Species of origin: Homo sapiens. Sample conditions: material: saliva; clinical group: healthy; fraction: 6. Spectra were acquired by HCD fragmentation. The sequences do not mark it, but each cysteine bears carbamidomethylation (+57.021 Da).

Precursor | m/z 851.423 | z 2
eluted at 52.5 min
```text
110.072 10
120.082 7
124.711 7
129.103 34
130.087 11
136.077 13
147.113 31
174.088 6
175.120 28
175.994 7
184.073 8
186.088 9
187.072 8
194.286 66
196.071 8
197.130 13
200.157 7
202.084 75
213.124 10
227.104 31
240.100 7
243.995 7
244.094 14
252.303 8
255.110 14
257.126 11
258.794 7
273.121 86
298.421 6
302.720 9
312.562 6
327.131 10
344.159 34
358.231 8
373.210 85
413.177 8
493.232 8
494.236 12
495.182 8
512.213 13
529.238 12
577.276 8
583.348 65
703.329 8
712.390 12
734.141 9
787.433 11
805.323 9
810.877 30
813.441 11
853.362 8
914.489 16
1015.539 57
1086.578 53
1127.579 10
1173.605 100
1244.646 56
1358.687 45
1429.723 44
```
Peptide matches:
1) NSAANASATTTEPLPEK - very high
Calculated mass: 1700.8217 Da; Share of listed intensity explained: 71%; Bonds covered: 13 of 16; Taxon: Homo sapiens; Precursor neutral mass: 1700.831 Da; Order taken from the database: N1-S2, P13-L14, P15-E16
Labelled peaks: 129.103 y1-H2O, 130.087 y1-NH3, 147.113 y1, 174.088 a2, 184.073 b2-H2O, 186.088 int AN, 202.084 b2, 227.104 int EP, 255.110 b3-H2O, 257.126 int AAN, 273.121 b3, 327.131 b4-NH3, 344.159 b4, 373.210 y3, 512.213 b6-NH3, 529.238 b6, 583.348 y5, 712.390 y6, 813.441 y7, 914.489 y8, 1015.539 y9, 1086.578 y10, 1173.605 y11, 1244.646 y12, 1358.687 y13, 1429.723 y14